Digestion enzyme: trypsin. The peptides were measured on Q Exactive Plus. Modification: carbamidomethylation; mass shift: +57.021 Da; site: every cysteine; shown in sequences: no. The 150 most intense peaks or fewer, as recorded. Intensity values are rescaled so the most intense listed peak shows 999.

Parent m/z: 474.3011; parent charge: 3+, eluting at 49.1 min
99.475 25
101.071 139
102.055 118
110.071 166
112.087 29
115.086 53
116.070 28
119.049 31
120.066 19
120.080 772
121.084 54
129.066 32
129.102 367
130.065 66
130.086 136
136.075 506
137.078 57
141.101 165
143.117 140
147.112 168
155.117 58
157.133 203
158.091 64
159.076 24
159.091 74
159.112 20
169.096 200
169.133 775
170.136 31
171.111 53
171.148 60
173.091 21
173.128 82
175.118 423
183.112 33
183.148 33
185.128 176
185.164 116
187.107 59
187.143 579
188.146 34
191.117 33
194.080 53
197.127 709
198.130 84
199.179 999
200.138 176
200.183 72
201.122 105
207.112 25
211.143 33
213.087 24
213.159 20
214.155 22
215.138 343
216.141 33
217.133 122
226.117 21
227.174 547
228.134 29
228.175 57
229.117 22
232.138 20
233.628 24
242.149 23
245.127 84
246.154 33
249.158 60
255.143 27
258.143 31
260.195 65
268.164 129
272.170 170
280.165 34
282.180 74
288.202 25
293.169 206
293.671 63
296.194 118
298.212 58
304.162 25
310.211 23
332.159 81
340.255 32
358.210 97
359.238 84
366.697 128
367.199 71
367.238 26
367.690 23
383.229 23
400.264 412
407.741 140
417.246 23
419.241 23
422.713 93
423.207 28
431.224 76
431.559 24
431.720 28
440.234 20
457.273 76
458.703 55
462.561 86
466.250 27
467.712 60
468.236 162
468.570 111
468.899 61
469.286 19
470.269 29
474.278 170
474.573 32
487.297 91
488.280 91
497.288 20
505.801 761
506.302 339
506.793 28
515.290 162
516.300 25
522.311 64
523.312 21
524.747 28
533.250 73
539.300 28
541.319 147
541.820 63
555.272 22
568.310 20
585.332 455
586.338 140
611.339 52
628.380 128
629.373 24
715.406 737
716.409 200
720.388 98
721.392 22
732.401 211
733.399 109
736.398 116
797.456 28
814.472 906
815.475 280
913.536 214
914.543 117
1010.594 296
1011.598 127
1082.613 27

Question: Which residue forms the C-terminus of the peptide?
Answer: R, arginine.

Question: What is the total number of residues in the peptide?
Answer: Residue count: 13.

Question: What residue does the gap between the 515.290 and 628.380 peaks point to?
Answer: Subtraction gives 113.090, which matches the residue mass of leucine or isoleucine (L/I) (113.084).

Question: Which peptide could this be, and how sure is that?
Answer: ILLAPVVSLDKPR
Assignment confidence: near certain

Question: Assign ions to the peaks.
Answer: 175.118: y1+; 272.170: y2+; 400.264: y3+; 515.290: y4+; 628.380: y5+; 715.406: y6+; 358.210: y6++; 814.472: y7+; 407.741: y7++; 913.536: y8+; 457.273: y8++; 1010.594: y9+; 505.801: y9++; 541.319: y10++; 227.174: b2+; 340.255: b3+; 158.091: y1-NH3+; 255.143: y2-NH3+; 199.179: a2+; 268.164: int APV; 282.180: int LAP; 296.194: int PVV; 298.212: int LLA; 383.229: int PVVS; 611.339: int PVVSLD; 112.087: immonium R-NH3; 200.183: a2+ isotope; 228.175: b2+ isotope; 506.302: y9++ isotope; 541.820: y10++ isotope; 716.409: y6+ isotope; 815.475: y7+ isotope; 914.543: y8+ isotope; 1011.598: y9+ isotope

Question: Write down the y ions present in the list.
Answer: y1, y2, y3, y4, y5, y6, y7, y8, y9 and y10.

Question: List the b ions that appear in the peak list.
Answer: b2 and b3.

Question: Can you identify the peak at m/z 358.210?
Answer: The ion at m/z 358.210 is y6++, corresponding to the last 6 residues (SLDKPR), charge 2+.

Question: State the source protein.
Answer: GPI transamidase component PIG-T (PHATRDRAFT_49836, B7GC06), residues 196 to 208.